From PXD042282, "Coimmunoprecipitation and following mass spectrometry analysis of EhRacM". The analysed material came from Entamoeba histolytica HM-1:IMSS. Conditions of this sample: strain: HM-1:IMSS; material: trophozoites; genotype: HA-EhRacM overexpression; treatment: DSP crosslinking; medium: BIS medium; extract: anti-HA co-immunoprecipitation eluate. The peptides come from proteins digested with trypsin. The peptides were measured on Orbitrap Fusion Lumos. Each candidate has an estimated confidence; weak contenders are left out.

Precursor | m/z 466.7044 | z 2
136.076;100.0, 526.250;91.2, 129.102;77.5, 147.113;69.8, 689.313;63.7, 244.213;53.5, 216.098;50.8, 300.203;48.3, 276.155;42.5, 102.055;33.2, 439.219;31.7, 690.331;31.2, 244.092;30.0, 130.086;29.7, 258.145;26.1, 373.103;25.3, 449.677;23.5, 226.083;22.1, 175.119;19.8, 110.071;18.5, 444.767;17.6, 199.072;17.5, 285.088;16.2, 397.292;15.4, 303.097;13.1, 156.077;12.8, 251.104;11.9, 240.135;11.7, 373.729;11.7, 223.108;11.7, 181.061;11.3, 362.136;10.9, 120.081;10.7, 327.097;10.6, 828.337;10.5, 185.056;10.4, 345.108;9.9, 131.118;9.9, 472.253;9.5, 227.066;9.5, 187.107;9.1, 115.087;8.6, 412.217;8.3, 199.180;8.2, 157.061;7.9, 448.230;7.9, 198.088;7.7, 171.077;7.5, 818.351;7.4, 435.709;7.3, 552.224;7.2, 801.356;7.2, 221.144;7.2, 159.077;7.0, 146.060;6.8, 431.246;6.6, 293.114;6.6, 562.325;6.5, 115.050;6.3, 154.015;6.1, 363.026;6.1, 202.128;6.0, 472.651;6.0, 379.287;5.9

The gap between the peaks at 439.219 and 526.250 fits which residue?
Subtraction gives 87.031, which matches the residue mass of serine (S) (87.032).

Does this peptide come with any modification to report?
No modification to report.

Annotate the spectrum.
y1 147.113 | y2 276.155 | y3 439.219 | y4 526.250 | y5 689.313 | y6 818.351 | b2 244.092 | y1-18 129.102 | y1-17 130.086 | y2-18 258.145 | b2-18 226.083 | b2-17 227.066 | a2 216.098 | int YS-28 223.108 | int YS 251.104 | int EY 293.114 | imm(E) 102.055 | imm(Y) 136.076

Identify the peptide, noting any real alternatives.
1. NEYSYEK | confident, 99%

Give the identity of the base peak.
m/z 136.076 is identified as imm(Y), representing the immonium ion of tyrosine.